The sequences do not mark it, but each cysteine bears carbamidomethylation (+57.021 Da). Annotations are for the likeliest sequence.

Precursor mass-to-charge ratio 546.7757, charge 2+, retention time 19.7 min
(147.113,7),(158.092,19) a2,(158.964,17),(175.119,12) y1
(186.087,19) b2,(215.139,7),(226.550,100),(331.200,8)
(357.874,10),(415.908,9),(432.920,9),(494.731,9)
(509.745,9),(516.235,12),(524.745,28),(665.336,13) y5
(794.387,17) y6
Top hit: NAIEAQQYR
P(correct): 0.99
Modifications: none
Chemical formula: C46H73N15O16
Calculated mass: 1091.5360 Da
Mass error: +0.8 ppm
Order not fixed by the main ion series: N1-A2, A5-Y8

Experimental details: The sample material stems from Fomitopsis pinicola. The peptides result from digestion with trypsin. Instrument | Orbitrap Exploris 480.